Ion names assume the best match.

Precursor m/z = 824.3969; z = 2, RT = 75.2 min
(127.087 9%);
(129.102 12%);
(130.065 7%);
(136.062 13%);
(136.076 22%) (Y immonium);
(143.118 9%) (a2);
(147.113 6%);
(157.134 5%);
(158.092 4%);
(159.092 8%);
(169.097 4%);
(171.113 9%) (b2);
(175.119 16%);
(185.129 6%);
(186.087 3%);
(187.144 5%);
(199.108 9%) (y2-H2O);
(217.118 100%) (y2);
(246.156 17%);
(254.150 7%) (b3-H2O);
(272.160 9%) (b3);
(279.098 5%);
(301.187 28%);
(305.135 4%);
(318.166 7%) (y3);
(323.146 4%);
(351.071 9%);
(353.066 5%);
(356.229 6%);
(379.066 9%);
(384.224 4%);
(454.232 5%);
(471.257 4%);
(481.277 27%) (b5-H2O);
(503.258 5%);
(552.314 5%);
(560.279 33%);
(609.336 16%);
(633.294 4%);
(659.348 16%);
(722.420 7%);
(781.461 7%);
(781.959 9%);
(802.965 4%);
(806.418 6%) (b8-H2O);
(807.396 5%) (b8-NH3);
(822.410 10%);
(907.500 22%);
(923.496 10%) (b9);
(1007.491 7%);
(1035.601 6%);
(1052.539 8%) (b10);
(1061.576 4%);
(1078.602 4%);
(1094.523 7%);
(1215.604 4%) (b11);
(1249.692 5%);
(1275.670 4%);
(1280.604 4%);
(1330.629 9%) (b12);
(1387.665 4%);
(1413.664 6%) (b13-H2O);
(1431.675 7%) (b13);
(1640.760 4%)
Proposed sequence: GITINTSHVEYDTPT
How sure: 99%
Modified residues: none
Monoisotopic mass: 1646.7788 Da
Precursor mass error: +0.3 ppm
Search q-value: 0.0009
Observed mass: 1646.779 Da
Residues the ladder does not order: G1-I2, I4-V9, P14-T15

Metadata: The protease used was trypsin. MS/MS on Q Exactive HF, fragmentation by HCD.